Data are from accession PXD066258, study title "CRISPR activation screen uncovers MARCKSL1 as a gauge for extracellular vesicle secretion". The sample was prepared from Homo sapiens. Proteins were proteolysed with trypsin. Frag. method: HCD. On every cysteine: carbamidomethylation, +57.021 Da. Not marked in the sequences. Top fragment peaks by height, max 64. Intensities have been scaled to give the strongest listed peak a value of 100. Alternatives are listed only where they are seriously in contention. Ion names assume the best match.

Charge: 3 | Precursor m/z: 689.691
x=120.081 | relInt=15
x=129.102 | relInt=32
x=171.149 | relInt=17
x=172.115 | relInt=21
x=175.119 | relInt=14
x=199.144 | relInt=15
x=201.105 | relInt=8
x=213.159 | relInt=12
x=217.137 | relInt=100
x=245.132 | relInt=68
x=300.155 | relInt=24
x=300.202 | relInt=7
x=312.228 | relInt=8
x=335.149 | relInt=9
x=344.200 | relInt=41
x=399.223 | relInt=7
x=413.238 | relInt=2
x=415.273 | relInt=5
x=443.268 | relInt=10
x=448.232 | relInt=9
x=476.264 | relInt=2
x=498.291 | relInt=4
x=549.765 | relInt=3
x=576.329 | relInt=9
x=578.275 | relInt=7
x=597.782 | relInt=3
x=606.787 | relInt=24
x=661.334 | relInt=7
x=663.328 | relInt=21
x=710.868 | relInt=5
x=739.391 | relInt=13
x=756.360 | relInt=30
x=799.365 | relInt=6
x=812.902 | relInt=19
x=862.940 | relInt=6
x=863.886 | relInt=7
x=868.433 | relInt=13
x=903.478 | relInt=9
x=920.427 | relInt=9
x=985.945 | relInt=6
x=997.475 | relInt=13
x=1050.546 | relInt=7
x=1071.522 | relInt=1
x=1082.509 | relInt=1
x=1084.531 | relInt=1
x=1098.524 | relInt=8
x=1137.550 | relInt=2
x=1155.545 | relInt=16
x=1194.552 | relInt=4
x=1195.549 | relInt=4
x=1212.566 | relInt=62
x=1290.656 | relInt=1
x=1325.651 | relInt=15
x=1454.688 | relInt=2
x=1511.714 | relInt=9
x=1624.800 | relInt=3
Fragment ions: 171.149 int. VV-CO, 175.119 y1, 199.144 int. VV, 213.159 int. IV, 217.137 a2, 245.132 b2, 300.155 int. LGE, 312.228 int. IVV, 335.149 y2, 344.200 b3, 399.223 int. VLGE, 413.238 int. LGEI, 415.273 a4, 443.268 b4, 448.232 y3, 549.765 y8++, 576.329 y4, 578.275 y9++, 597.782 y10-H2O++, 606.787 y10++, 663.328 y11++, 739.391 y5, 756.360 y13++, 812.902 y14++, 868.433 y6, 997.475 y7, 1098.524 y8, 1155.545 y9, 1194.552 y10-H2O, 1195.549 y10-NH3, 1212.566 y10, 1325.651 y11, 1454.688 y12, 1511.714 y13, 1624.800 y14
Top hit: MIVVLGEIGGTEEYKICR, probability 99%
Modified residues: only the fixed ones; Molecular formula: C90H151N23O28S2; Theoretical neutral mass: 2066.0540 Da; Matched intensity: 80%; Backbone bonds with an ion: 16 of 17; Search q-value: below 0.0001; Protein match: ATP-citrate synthase (ACLY, P53396); Protein positions: 712-729; Protein's organism: Homo sapiens; Neutral mass: 2066.051 Da; Stretches of unproven order: M1-I2